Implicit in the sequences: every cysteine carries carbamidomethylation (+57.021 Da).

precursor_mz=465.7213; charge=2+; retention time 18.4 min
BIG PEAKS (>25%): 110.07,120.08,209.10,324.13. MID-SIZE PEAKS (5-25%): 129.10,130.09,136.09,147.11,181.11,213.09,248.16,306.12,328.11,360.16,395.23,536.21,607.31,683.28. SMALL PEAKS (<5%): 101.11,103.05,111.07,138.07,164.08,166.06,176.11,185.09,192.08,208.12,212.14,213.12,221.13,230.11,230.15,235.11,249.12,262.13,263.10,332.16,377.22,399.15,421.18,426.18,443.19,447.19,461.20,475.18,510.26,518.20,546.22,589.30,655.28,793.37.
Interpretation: HADPDFTK
How sure: 0.99
Modified residues: none | Calculated mass: 929.4243 Da | Mass error: +4.0 ppm | Explained intensity: 92% | Cleavages seen: 7 of 7 | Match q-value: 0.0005 | Source protein: Inter-alpha-trypsin inhibitor heavy chain 2 (ITIH2, F7DAF6) | Location: 574-581 | Taxon: Equus caballus | Precursor neutral mass: 929.428 Da
Peak assignments: y1 147.11 | y2 248.16 | y3 395.23 | y4 510.26 | y5 607.31 | y7 793.37 | b2 209.10 | b3 324.13 | b4 421.18 | b5 536.21 | b6 683.28 | y1-H2O 129.10 | y1-NH3 130.09 | y2-H2O 230.15 | y3-H2O 377.22 | y5-H2O 589.30 | b3-H2O 306.12 | b5-H2O 518.20 | a2 181.11 | a6 655.28 | internal DP-CO 185.09 | internal DP 213.09 | internal FT-CO 221.13 | internal DF-CO 235.11 | internal FT 249.12 | internal DF 263.10 | internal DPD 328.11 | internal PDF 360.16 | internal ADPD 399.15 | internal PDFT 461.20 | internal DPDF 475.18 | imm. K 101.11 | imm. H 110.07 | imm. F 120.08

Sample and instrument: The sample was taken from Equus caballus. Enzymatic digestion was performed using trypsin. MS instrument: Q Exactive.